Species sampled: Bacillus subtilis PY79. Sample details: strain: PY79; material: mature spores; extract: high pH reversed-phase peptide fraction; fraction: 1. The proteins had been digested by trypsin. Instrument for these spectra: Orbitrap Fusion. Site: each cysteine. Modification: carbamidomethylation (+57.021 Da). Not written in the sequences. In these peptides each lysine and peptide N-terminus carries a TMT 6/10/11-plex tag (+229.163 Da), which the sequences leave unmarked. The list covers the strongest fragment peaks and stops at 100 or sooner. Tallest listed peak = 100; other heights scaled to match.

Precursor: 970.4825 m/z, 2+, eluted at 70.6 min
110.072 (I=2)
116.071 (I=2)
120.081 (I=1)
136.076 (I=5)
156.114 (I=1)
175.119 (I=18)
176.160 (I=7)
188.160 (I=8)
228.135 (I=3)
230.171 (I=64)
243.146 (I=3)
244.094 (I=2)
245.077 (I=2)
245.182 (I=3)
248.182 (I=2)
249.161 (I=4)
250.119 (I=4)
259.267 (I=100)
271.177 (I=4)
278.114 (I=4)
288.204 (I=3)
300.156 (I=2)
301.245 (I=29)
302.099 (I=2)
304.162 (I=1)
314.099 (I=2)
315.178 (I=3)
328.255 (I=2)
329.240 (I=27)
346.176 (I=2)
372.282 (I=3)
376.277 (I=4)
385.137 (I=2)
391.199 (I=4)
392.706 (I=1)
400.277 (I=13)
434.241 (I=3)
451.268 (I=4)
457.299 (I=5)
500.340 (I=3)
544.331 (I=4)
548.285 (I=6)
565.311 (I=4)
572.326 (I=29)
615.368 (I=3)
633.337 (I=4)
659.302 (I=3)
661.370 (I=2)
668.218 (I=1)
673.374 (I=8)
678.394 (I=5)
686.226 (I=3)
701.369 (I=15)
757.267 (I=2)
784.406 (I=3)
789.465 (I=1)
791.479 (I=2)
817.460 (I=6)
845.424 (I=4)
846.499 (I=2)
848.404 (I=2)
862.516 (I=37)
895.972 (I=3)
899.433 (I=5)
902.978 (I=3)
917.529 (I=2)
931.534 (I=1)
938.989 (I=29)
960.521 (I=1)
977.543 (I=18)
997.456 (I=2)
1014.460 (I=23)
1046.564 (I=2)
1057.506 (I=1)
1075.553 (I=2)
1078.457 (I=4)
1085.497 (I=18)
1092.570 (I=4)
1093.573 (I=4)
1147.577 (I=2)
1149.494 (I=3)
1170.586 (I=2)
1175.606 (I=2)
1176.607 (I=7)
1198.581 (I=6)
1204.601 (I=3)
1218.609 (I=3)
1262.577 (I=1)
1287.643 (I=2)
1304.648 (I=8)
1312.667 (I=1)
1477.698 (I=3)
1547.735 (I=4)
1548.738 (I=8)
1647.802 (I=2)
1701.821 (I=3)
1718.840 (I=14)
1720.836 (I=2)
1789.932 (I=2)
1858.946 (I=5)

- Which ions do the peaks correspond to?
  136.076 = Imm-Y; 175.119 = y1; 230.171 = cleaved tag; 244.094 = int AGD; 271.177 = y2-NH3; 288.204 = y2; 300.156 = int DAI; 301.245 = a1; 302.099 = int GDE; 329.240 = b1; 372.282 = a2; 391.199 = int INY; 400.277 = b2; 434.241 = y3-NH3; 451.268 = y3; 457.299 = b3; 544.331 = a4; 548.285 = y4-NH3; 565.311 = y4; 572.326 = b4; 661.370 = y5-NH3; 673.374 = a5; 678.394 = y5; 701.369 = b5; 784.406 = b6-CH4SO; 791.479 = y6; 848.404 = b6; 862.516 = y7; 899.433 = b7-CH4SO; 960.521 = y8-NH3; 977.543 = y8; 1014.460 = b8-CH4SO; 1075.553 = y9-NH3; 1078.457 = b8; 1085.497 = b9-CH4SO; 1092.570 = y9; 1093.573 = y9 isotope; 1149.494 = b9; 1175.606 = y10-CH4SO; 1198.581 = b10-CH4SO; 1262.577 = b10; 1304.648 = y11-CH4SO; 1547.735 = y14-CH4SO

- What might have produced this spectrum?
  #1 VAGDEM(ox)DDAIINYIR (99%)

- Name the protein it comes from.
  Cell shape-determining protein MreB (mreB, Q01465), residues 182 to 196.

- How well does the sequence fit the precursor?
  Calc. m/z 970.4853, error -2.9 ppm.